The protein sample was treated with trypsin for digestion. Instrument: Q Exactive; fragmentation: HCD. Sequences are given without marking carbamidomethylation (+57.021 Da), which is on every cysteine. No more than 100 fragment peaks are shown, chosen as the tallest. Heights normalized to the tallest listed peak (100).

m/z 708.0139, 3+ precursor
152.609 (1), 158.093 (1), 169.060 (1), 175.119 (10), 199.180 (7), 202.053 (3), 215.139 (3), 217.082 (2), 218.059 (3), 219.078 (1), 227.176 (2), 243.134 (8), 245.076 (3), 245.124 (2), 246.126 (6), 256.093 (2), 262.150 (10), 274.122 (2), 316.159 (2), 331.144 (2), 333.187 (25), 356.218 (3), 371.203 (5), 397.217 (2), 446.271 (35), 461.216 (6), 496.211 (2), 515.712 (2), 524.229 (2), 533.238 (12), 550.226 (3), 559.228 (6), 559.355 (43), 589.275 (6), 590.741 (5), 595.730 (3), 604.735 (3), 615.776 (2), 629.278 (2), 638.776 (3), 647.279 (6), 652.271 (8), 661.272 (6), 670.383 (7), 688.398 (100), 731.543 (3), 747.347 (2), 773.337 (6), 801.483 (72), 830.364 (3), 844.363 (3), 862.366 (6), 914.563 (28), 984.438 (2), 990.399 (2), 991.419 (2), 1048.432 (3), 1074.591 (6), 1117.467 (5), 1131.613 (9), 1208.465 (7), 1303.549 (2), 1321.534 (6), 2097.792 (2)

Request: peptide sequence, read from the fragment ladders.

Taking the precursor at m/z 708.0139 with its charge of 3+, we get a neutral mass of 2121.020 Da.

Reading the y ions from the C-terminus, with water plus a proton (19.018) as the start:
y1 175.119: +156.101 = R
y2 262.150: +87.031 = S
y3 333.187: +71.037 = A
y4 446.271: +113.084 = L/I
y5 559.355: +113.084 = L/I
y6 688.398: +129.043 = E
y7 801.483: +113.085 = L/I
y8 914.563: +113.080 = L/I
y9 1074.591: +160.028 = C(+57.02)
y10 1131.613: +57.022 = G
From the final y ion to the full peptide (MH+): 990.41 = a gap, left open

b series read N-terminus first; origin at a proton (1.007):
b2 219.078: +218.071 = a gap (could be A + M(+15.99), or M + S, in either order)
b(n) 461.216: +242.138 = a gap (could be E + L/I, or K + N, in either order)
b(n) 589.275: +128.059 = a gap (could be Q, or A + G, in either order)
b(n) 747.347: +158.072 = a gap (could be A + S, or G + T, in either order)
b(n) 862.366: +115.019 = D
b(n) 991.419: +129.053 = E
b(n) 1048.432: +57.013 = G
b(n) 1208.465: +160.033 = C(+57.02)
b(n) 1321.534: +113.069 = L/I

What the steps support is <218.071><242.138><128.059><158.072>DEGCLLELLASR; they leave the rest open. Any L could be I.

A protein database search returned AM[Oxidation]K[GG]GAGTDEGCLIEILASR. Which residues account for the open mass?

218.071 Da is AM[Oxidation], whose residues add up to 218.073.
242.138 Da is K[GG], whose residues add up to 242.138.
128.059 Da is GA, whose residues add up to 128.059.
158.072 Da is GT, whose residues add up to 158.069.
Calculated mass 2121.019 Da; observed 2121.020 Da.

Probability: 99%
Annotation: 158.093 = y1-NH3, 175.119 = y1, 199.180 = int. LI-CO, 215.139 = int. IE-CO, 217.082 = int. TD, 218.059 = int. GC, 219.078 = b2, 227.176 = int. LI, 243.134 = int. IE, 245.076 = int. DE, 245.124 = y2-NH3, 246.126 = int. CL-CO, 262.150 = y2, 274.122 = int. CL, 316.159 = y3-NH3, 331.144 = int. GCL, 333.187 = y3, 356.218 = int. LIE, 371.203 = int. K[GG]GA, 397.217 = b3-CH4SO, 446.271 = y4, 461.216 = b3, 496.211 = b9 2+, 515.712 = b10-H2O 2+, 559.355 = y5, 589.275 = b5, 595.730 = b11-H2O 2+, 604.735 = b11 2+, 629.278 = b6-NH3, 652.271 = b12-H2O 2+, 661.272 = b12 2+, 670.383 = y6-H2O, 688.398 = y6, 747.347 = b7, 773.337 = b14-H2O 2+, 801.483 = y7, 830.364 = b15-NH3 2+, 844.363 = b8-H2O, 862.366 = b8, 914.563 = y8, 984.438 = b10-CH4SO, 991.419 = b9, 1048.432 = b10, 1074.591 = y9, 1131.613 = y10, 1208.465 = b11, 1303.549 = b12-H2O, 1321.534 = b12